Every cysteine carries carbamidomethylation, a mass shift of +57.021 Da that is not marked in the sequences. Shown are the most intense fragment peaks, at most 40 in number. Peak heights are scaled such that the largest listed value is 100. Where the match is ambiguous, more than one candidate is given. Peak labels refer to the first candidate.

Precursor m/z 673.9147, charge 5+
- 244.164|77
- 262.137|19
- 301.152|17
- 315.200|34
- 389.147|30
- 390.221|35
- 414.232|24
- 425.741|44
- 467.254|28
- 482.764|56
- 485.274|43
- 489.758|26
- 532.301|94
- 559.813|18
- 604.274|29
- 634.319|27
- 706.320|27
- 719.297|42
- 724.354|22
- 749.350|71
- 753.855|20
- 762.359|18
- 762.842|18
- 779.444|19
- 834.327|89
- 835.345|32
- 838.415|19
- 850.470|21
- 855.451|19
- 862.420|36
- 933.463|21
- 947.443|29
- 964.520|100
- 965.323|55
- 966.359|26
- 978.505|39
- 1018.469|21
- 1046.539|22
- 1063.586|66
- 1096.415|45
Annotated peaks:
ion	m/z
y2+	244.16
y5+	604.27
y6+	719.30
y7+	834.33
y9+	1096.42
y29+++	1018.47
b5+	414.23
b6+	485.27
b9+	855.45
b6-H2O+	467.25
b9-NH3+	838.42
Call: AGALTAIEQINAAGGAN[+0.9840]GNKFEAVMMDDACEPK (confidence 0.60); alternatively AGALTAIEQIN[+0.9840]AAGGANGNKFEAVMMDDACEPK (confidence 0.15); alternatively AGALTAIEQINAAGGANGN[+0.9840]KFEAVMMDDACEPK (confidence 0.10)
Measured neutral mass: 3364.537 Da

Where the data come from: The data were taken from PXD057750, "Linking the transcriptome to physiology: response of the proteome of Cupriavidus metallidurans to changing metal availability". The sample under study is from Cupriavidus metallidurans CH34. Sample conditions: medium: Tris-buffered mineral salt medium with sodium gluconate. Enzyme: trypsin. Acquired on Orbitrap Exploris 480 with HCD.